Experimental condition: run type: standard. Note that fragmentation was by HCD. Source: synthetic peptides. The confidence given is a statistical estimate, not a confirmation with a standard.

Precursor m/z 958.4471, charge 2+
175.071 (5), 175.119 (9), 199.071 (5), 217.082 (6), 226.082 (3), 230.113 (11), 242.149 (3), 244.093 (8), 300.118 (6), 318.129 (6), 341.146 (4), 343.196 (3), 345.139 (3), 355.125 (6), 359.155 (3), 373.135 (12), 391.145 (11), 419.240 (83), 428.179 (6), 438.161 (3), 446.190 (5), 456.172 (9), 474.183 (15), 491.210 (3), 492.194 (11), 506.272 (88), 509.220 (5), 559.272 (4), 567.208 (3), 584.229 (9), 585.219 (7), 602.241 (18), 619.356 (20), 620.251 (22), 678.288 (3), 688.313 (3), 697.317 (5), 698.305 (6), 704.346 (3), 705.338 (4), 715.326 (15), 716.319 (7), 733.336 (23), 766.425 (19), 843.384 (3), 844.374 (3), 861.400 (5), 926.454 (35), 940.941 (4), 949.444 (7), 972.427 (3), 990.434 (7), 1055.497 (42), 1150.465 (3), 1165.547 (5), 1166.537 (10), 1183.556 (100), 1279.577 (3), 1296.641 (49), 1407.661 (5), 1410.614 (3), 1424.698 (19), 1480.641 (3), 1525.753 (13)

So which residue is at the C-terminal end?
Arginine, written R.

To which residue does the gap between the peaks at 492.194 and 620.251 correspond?
The residue matching the gap of 128.057 is glutamine (Q), residue mass 128.059.

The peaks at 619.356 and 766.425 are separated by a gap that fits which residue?
Observed 147.069, residue mass 147.068, matched to phenylalanine (F).

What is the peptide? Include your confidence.
  SSSETQIQEC[Carbamidomethyl]FLSPFR (99%)

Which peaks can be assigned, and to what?
y1: 175.119
y3: 419.240
y4: 506.272
y5: 619.356
y6: 766.425
y7: 926.454
y8: 1055.497
y9: 1183.556
y10: 1296.641
y11: 1424.698
y12: 1525.753
b2: 175.071
b4: 391.145
b5: 492.194
b6: 620.251
b7: 733.336
b8: 861.400
b9: 990.434
b10: 1150.465
b12: 1410.614
y9-H2O: 1165.547
y9-NH3: 1166.537
y11-NH3: 1407.661
y11-NH3^2: 704.346
b3-H2O: 244.093
b4-H2O: 373.135
b5-H2O: 474.183
b6-H2O: 602.241
b7-H2O: 715.326
b8-H2O: 843.384
b8-NH3: 844.374
b9-H2O: 972.427
a7: 705.338
p-H2O^2: 949.444
internal SE-H2O: 199.071
internal SE: 217.082
internal TQ: 230.113
internal QI: 242.149
internal SET-H2O: 300.118
internal SET: 318.129
internal ETQ-H2O: 341.146
internal TQI: 343.196
internal ETQ: 359.155
internal SETQ: 446.190

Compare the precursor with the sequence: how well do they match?
The mass error is +0.8 ppm, as the calculated m/z is 958.4464.